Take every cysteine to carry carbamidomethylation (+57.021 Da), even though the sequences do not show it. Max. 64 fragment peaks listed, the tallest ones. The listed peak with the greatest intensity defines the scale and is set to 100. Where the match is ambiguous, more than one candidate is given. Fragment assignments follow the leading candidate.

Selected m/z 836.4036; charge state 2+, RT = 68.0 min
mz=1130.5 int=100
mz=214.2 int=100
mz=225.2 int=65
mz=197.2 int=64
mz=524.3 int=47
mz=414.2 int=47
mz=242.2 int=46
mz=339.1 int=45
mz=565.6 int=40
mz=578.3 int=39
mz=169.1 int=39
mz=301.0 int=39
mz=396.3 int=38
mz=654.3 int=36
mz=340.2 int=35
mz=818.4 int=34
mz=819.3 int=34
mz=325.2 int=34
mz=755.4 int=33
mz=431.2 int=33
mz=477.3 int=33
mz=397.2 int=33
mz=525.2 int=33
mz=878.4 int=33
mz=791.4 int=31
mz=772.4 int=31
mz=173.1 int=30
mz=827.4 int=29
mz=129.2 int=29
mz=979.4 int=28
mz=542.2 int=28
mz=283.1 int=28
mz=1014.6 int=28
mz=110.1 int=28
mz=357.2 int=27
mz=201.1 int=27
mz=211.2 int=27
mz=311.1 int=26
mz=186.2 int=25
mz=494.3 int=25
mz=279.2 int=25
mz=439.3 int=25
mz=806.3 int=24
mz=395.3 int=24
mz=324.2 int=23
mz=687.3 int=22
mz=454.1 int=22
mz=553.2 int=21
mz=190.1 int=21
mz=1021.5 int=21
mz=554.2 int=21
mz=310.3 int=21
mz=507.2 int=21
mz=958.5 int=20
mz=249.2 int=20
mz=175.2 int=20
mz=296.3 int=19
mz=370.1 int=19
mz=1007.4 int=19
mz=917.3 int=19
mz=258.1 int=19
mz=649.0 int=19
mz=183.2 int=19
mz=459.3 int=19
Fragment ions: 477.3: y4+, 578.3: y5+ +T, 806.3: y7+ +EV, 1130.5: y10+ +PVQ, 772.4: y14++, 242.2: b2+ +QL, 357.2: b3+ +D, 414.2: b4+ +G, 542.2: b5+ +Q, 225.2: b2-NH3+, 396.3: b4-H2O+, 524.3: b5-H2O+, 214.2: a2+, 827.4: precursor-H2O++, 110.1: Imm-H
Sequence: QLDGQPVQEVTHSFS 0.99
PTMs: none
Chemical formula: C72H110N20O26
Cleavages seen: 8 of 14
Order taken from the database: P6-Q8, E9-V10, H12-S15

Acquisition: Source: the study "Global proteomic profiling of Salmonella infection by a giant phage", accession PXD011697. Organism: Salmonella phage SPN3US. Sample details: material: cells; medium: M9CA medium with glucose. Digestion of the proteins employed trypsin. Spectra were acquired on Orbitrap Fusion Lumos. The fragment scans are low resolution (about ±0.5 m/z).